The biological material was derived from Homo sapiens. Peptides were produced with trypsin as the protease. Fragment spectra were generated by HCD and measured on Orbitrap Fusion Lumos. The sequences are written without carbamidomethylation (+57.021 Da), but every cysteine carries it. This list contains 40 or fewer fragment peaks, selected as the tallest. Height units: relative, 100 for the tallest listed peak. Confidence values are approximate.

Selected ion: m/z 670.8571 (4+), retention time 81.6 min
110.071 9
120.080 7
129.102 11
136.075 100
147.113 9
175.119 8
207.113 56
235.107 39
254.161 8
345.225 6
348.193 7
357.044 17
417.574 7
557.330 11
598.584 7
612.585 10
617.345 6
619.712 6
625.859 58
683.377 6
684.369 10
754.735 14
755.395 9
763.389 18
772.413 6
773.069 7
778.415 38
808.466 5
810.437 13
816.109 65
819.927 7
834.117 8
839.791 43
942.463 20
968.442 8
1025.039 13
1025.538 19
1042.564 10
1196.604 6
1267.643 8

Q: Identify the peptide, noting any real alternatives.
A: YALAGRPLAELCDHNAKVARELGR
Confidence: almost certain, 99%

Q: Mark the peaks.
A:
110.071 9 H immonium
120.080 7 ?
129.102 11 ?
136.075 100 Y immonium
147.113 9 ?
175.119 8 y1
207.113 56 a2
235.107 39 b2
254.161 8 int. RP
345.225 6 y3
348.193 7 b3
357.044 17 ?
417.574 7 y11 3+
557.330 11 y10 2+
598.584 7 ?
612.585 10 ?
617.345 6 y11-NH3 2+
619.712 6 ?
625.859 58 y11 2+
683.377 6 y12 2+
684.369 10 y6-NH3
754.735 14 y20 3+
755.395 9 ?
763.389 18 y13 2+
772.413 6 ?
773.069 7 ?
778.415 38 y21 3+
808.466 5 ?
810.437 13 ?
816.109 65 y22 3+
819.927 7 y14 2+
834.117 8 ?
839.791 43 y23 3+
942.463 20 ?
968.442 8 ?
1025.039 13 y18 2+
1025.538 19 b10-NH3
1042.564 10 b10
1196.604 6 ?
1267.643 8 ?

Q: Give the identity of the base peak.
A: The peak at m/z 136.075 belongs to Y immonium, i.e. the immonium ion of tyrosine.